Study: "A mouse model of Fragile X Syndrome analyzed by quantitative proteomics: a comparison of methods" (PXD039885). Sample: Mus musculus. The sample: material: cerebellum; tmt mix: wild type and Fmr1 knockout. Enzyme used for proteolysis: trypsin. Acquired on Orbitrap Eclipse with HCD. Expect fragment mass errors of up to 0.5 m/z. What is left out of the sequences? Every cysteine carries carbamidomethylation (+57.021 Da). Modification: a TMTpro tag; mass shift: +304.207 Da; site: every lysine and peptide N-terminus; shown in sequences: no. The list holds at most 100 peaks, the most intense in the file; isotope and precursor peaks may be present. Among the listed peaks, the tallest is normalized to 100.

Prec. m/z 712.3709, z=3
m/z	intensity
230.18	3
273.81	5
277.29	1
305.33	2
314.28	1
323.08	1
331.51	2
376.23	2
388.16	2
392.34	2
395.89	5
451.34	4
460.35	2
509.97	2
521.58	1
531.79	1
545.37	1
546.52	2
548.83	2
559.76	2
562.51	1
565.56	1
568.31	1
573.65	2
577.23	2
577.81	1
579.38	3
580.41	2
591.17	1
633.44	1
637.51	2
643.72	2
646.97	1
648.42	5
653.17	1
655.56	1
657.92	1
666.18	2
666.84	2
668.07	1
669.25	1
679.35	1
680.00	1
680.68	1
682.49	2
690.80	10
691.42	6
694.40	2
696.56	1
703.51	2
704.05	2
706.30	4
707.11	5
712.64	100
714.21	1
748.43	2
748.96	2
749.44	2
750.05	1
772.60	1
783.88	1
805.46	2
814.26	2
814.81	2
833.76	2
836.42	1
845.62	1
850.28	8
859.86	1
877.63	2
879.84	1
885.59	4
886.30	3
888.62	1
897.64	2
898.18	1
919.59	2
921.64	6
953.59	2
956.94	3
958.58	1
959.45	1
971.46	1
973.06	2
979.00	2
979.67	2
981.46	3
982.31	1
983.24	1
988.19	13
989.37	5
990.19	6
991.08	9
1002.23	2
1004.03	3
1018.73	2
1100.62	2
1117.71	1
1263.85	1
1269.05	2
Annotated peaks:
- y5^2, 273.81
- y7^2, 395.89
- y12^2, 666.18
- b1, 376.23
- b3, 577.23
- b5, 805.46
- b6, 919.59
- parent-18^3, 706.30
Match: ASNIDNVVLDEDRSGAR, very strong
Molecular formula: C81[13C]7H148N26[15N]2O33
Monoisotopic mass: 2134.0939 Da
Mass error: -1.4 ppm
Source protein: Transcription elongation factor SPT5 (Supt5h, O55201)
Species: Mus musculus
Neutral mass: 2134.091 Da
Order not shown by the fragments: S2-N3, I4-D5, V7-D10, E11-D12, R13-R17